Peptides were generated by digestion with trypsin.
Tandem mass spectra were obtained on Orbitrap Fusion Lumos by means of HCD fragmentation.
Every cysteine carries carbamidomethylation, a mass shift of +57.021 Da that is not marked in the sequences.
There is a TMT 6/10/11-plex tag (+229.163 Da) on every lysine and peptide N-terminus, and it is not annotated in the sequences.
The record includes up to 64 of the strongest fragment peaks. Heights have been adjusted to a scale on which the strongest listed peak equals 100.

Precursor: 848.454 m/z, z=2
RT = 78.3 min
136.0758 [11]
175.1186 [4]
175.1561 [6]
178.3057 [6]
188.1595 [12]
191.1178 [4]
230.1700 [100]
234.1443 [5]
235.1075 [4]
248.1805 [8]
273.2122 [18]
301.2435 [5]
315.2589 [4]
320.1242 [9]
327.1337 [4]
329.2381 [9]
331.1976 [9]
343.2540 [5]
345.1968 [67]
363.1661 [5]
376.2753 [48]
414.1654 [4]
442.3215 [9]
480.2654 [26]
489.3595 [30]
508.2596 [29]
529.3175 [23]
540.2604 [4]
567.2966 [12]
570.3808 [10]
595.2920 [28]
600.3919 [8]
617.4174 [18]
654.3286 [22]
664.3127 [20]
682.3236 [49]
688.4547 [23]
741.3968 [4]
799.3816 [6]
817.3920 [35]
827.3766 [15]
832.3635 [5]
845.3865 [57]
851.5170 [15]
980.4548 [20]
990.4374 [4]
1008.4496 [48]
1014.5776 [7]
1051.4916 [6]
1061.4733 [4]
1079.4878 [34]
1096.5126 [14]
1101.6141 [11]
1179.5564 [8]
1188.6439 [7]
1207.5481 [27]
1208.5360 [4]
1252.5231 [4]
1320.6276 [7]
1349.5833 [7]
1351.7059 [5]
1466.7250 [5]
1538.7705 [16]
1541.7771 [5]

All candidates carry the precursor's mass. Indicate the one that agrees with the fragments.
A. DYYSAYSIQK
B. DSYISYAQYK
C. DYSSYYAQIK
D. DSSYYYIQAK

The answer is DYSSYYAQIK, option C. Match counts for b and y ions: 8 for A, 6 for B, 18 for C and 10 for D.

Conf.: firm, 99%
Fragment assignments:
immonium Y	136.0758
tag ion	230.1700
int YA	235.1075
int YY	327.1337
b(1)	345.1968
int YAQ	363.1661
y(1)	376.2753
int SYY	414.1654
a(2)	480.2654
y(2)	489.3595
b(2)	508.2596
a(3)	567.2966
b(3)	595.2920
y(3)-NH3	600.3919
y(3)	617.4174
a(4)	654.3286
b(4)-H2O	664.3127
b(4)	682.3236
y(4)	688.4547
a(5)	817.3920
b(5)-H2O	827.3766
b(5)	845.3865
y(5)	851.5170
a(6)	980.4548
b(6)-H2O	990.4374
b(6)	1008.4496
y(6)	1014.5776
a(7)	1051.4916
b(7)-H2O	1061.4733
b(7)	1079.4878
y(7)	1101.6141
a(8)	1179.5564
y(8)	1188.6439
b(8)	1207.5481
b(9)	1320.6276
y(9)	1351.7059